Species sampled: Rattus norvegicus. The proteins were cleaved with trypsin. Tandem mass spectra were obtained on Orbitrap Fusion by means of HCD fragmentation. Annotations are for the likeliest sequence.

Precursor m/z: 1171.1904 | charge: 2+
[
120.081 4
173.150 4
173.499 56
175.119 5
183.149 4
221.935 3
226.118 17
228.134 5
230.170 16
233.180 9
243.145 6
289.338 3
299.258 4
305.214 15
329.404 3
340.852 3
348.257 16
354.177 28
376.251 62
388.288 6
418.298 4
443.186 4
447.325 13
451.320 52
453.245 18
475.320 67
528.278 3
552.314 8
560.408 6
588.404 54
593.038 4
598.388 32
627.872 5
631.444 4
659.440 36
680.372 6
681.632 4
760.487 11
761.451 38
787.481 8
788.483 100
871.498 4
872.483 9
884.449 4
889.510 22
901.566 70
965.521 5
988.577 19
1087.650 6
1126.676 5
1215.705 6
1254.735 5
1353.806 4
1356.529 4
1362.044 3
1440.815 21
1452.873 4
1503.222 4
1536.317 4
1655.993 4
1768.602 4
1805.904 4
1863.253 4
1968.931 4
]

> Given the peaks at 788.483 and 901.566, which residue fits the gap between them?
The observed gap, 113.083, agrees with the residue mass of leucine or isoleucine (L/I), 113.084.

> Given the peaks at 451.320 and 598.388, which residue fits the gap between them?
A residue mass of 147.068, that of phenylalanine (F), matches the observed gap of 147.068.

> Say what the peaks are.
y(1) +K[+304.2071] at 451.32, y(2) +F at 598.39, y(3) +Y at 761.45, y(4) +Q at 889.51, y(5) +V at 988.58, y(6) +V at 1087.65, y(7) +Q at 1215.71, y(9) +PQ at 1440.82, b(1) +[+304.2071]-A at 376.25, b(2) +V at 475.32, b(3) +L at 588.40, b(4) +A at 659.44, b(5) +E at 788.48, b(6) +L at 901.57, b(8) +PQ at 1126.68, b(9) +Q at 1254.74, b(10) +V at 1353.81, b(11) +V at 1452.87, y(4)-H2O at 871.50, y(4)-NH3 at 872.48, a(1) at 348.26, a(2) at 447.33, a(3) at 560.41, a(4) at 631.44, a(5) at 760.49, internal-PQ at 226.12, internal-QV at 228.13, internal-PQQ at 354.18, internal-PQQV at 453.25, internal-PQQVV at 552.31, internal-PQQVVQ at 680.37, F immonium at 120.08, intact tag at 305.21

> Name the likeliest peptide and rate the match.
* [+304.2071]-AVLAELPQQVVQYFK[+304.2071] - confident

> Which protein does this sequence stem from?
Copine-2 (Cpne2, F1M1L9), residues 522 to 536.